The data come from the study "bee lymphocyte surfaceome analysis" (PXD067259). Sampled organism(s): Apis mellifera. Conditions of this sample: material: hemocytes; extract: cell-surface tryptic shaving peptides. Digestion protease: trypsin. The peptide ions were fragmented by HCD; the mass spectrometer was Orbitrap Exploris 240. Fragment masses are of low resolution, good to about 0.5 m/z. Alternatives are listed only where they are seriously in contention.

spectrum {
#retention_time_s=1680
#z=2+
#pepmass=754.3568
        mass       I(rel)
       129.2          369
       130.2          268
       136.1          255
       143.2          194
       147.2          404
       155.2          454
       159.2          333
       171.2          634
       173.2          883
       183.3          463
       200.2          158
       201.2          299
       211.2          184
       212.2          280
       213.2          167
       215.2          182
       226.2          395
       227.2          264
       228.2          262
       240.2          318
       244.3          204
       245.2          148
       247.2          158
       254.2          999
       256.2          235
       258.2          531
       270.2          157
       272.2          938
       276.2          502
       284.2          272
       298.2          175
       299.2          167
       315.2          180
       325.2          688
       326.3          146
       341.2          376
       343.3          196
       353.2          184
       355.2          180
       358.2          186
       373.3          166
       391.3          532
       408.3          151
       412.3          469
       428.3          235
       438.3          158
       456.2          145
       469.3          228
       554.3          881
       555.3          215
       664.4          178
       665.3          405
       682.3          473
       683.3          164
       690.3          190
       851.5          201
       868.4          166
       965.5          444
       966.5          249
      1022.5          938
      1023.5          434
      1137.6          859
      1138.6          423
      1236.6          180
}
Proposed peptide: LGTVDGPWQYDEK
Confidence: near certain
Other contenders: nothing close
Chemical formula: C68H98N16O23 | Theoretical neutral mass: 1506.6991 Da | Matched intensity: 54% | Backbone bonds with an ion: 11 of 12 | Protein: Polypeptide N-acetylgalactosaminyltransferase (411799, A0A7M7R7N1) | Stretches of unproven order: L1-G2
Matched peaks: {"y1-H2O": 129.2, "Y immonium": 136.1, "a2": 143.2, "y1": 147.2, "W immonium": 159.2, "b2": 171.2, "a3": 244.3, "b3-H2O": 254.2, "b3": 272.2, "y2": 276.2, "a4": 343.3, "b4-H2O": 353.2, "y3-H2O": 373.3, "y3": 391.3, "y4": 554.3, "y4 isotope": 555.3, "y5-H2O": 664.4, "y5-NH3": 665.3, "y5": 682.3, "y5 isotope": 683.3, "y6": 868.4, "y7": 965.5, "y7 isotope": 966.5, "y8": 1022.5, "y8 isotope": 1023.5, "y9": 1137.6, "y9 isotope": 1138.6, "y10": 1236.6}